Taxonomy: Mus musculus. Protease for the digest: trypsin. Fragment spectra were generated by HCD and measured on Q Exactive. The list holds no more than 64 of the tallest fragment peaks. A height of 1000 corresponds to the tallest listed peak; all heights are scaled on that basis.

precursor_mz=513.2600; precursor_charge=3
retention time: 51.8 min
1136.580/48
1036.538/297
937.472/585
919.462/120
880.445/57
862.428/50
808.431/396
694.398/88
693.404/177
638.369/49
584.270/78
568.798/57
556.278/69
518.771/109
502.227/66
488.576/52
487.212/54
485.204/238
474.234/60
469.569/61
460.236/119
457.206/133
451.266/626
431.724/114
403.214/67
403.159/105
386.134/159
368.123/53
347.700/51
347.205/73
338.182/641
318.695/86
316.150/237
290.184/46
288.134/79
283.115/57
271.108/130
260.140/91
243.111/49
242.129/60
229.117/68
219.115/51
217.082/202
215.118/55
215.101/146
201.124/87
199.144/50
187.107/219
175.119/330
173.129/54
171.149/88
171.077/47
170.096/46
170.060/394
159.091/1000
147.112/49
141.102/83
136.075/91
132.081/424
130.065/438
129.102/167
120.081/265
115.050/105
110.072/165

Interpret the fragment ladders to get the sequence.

The precursor's neutral mass is 1536.758 Da, given m/z 513.2600 and charge 3+.

Beginning at water plus a proton (19.018), read the y ions from the C-terminus:
y1 175.119: +156.101 = R
y2 338.182: +163.063 = Y
y3 451.266: +113.084 = L/I
y 693.404: +242.138 = a gap that could be E + L/I, or K + N
y 808.431: +115.027 = D
y 937.472: +129.041 = E
y 1036.538: +99.066 = V
What is left from the last y ion to MH+: 501.23 = residues not identified by this step

The b-ion series, read from the N-terminus, with a start of 1.007 (one proton):
b2 288.134: +287.127 = a gap that could be M + R, or T + W
b3 403.159: +115.025 = D
b4 502.227: +99.068 = V

Together the steps give [gap 287.127]DVVED[gap 242.138]LYR, with each open stretch written as its mass. Read L as L or I.

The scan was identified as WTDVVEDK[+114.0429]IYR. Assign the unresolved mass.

287.127: WT, 287.127 by calculation
242.138: K[+114.0429], 242.138 by calculation
Calculated mass 1536.757 Da; observed 1536.758 Da.

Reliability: very high, 99%
What each peak is:
Y immonium 136.075
W immonium 159.091
internal VV-CO 171.149
y1 175.119
internal DV-CO 187.107
internal VV 199.144
internal VE-CO 201.124
internal DV 215.101
internal TD 217.082
internal VE 229.117
a2 260.140
b2 288.134
internal TDV 316.150
y2 338.182
y4^2 347.205
b3 403.159
y3 451.266
y6-H2O^2 460.236
a4 474.234
internal EDK[+114.0429] 487.212
b4 502.227
y7^2 518.771
y4 693.404
y5 808.431
y6-H2O 919.462
y6 937.472
y7 1036.538